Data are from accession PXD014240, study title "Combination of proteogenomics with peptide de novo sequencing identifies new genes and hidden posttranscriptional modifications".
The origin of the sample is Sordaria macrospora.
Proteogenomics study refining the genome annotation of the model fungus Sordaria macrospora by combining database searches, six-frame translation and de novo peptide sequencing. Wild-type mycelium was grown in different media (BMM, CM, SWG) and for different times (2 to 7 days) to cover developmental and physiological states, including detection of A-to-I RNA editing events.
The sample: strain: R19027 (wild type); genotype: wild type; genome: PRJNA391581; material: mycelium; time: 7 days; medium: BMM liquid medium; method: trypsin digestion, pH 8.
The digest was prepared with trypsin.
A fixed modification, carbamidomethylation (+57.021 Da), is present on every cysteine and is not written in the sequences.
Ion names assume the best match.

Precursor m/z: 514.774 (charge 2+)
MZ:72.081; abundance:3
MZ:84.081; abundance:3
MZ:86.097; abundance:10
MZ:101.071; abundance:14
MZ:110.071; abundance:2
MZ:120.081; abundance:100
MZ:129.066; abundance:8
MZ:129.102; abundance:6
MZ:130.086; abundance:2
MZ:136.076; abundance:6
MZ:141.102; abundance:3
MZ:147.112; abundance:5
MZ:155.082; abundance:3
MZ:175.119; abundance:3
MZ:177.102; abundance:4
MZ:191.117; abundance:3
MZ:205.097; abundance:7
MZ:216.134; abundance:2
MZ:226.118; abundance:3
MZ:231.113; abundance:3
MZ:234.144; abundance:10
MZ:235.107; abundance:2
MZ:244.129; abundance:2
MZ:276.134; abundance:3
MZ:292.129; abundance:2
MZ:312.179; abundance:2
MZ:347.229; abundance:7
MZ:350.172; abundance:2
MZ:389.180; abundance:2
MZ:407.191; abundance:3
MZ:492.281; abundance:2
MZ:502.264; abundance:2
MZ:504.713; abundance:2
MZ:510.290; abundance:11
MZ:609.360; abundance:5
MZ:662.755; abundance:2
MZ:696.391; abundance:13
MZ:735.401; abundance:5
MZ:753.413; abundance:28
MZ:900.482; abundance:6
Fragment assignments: 72.08 = imm(V) | 84.08 = imm(K-NH3) | 86.10 = imm(L/I) | 101.07 = a2 | 120.08 = imm(F) | 129.07 = b2 | 129.10 = y1-H2O | 130.09 = y1-NH3 | 136.08 = imm(Y) | 147.11 = y1 | 177.10 = internal FG-CO | 205.10 = internal FG | 216.13 = y2-H2O | 226.12 = internal GSV-H2O | 234.14 = y2 | 244.13 = internal GSV | 276.13 = b3 | 292.13 = internal FGS | 347.23 = y3 | 350.17 = internal SVY | 407.19 = internal GSVY | 492.28 = y4-H2O | 510.29 = y4 | 609.36 = y5 | 696.39 = y6 | 735.40 = y7-H2O | 753.41 = y7 | 900.48 = y8
First choice: GAFGSVYLSK
Match probability: 0.99
Molecular formula: C48H73N11O14
Calculated monoisotopic mass: 1027.5338 Da
From protein: non-specific serine/threonine protein kinase (SMACR_00327, A0A8S9A572)
Protein positions: 717-726
Taxon: Sordaria macrospora
Observed mass: 1027.533 Da